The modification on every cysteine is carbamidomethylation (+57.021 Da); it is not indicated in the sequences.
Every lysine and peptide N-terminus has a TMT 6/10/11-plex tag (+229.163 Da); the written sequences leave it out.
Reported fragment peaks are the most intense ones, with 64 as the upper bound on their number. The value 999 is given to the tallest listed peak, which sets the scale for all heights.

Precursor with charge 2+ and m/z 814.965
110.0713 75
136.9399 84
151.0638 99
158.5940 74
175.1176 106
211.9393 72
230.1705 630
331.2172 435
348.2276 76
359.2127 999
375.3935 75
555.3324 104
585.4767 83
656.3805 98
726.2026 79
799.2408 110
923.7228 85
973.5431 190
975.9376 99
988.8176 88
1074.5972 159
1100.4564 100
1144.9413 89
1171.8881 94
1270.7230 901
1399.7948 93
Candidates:
  EPVTPSALVLMSR (highly likely, 90%)
Modifications: only the fixed ones
Calculated monoisotopic mass: 1627.9170 Da
Cleavages seen: 4 of 12
Organism: Homo sapiens
Observed mass: 1627.915 Da
Explained peaks: 359.2127 = b1, 1270.7230 = y12, 230.1705 = whole tag, 331.2172 = a1, 973.5431 = y9, 1074.5972 = y10, 175.1176 = y1, 555.3324 = b3, 656.3805 = b4

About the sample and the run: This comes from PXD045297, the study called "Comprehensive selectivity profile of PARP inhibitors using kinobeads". The sample originates from Homo sapiens. The sample: material: lysate mix of HEK293, K-562, HepG2 cells and placenta; method: kinobeads pull-down, TMT labelled. Protease used: trypsin.